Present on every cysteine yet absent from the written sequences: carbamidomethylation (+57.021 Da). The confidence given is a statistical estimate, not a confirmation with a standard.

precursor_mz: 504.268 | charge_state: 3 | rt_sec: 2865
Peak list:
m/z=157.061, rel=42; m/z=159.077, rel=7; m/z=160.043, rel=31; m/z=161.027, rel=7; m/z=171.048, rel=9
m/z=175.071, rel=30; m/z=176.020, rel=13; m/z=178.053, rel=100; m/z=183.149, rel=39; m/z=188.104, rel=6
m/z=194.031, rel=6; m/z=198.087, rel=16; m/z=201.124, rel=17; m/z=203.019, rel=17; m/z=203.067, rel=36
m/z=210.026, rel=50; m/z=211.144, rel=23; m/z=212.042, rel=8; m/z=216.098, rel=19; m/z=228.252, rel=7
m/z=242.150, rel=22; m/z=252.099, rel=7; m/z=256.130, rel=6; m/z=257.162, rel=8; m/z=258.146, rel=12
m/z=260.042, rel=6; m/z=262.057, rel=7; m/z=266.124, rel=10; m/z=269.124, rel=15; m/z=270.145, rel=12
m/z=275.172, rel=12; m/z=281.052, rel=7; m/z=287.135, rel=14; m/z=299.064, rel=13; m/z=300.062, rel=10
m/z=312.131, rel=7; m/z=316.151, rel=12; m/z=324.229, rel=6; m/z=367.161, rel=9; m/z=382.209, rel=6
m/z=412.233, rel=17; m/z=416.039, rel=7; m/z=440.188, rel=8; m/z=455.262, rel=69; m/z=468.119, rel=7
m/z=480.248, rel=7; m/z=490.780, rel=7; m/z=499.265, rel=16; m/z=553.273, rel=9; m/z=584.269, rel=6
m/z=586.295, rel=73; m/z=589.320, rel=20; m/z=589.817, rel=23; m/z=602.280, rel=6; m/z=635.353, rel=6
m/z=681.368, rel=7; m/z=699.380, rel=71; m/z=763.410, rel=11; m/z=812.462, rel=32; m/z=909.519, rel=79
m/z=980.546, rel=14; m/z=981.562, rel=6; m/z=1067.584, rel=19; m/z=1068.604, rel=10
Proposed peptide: SDIQSAPLLSSHQK [high, 99%]
Formula: C64H107N19O23; Intensity explained: 65%; Bonds covered: 11 of 13; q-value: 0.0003; Precursor neutral mass: 1509.782 Da
Matched peaks: y_8 (909.519), y_5 (586.295), y_6 (699.380), y_8++ (455.262), internal PL-CO (183.149), b_2 (203.067), y_7 (812.462), a_2 (175.071), internal PL (211.144), y_11-NH3++ (589.817), internal IQ (242.150), y_11-H2O++ (589.320), internal QS (216.098), y_10 (1067.584), y_3 (412.233), internal LS (201.124), y_4 (499.265), internal QS-H2O (198.087), internal QSA-H2O (269.124), internal QSA (287.135), y_9 (980.546), y_2-NH3 (258.146), y_2 (275.172), b_3 (316.151), internal HQ (266.124), internal SSHQ (440.188), y_2-H2O (257.162), y_6-H2O (681.368), internal SA (159.077), internal SSH (312.131), y_9++ (490.780), internal SAP (256.130), b_6-H2O (584.269), internal PLLSSH (635.353), internal PLL (324.229), internal QS-CO (188.104), b_6 (602.280)

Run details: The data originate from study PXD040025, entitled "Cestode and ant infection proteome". Sample organism: Temnothorax nylanderi. Digest: trypsin. Fragmentation was carried out by HCD, with Q Exactive HF as the instrument.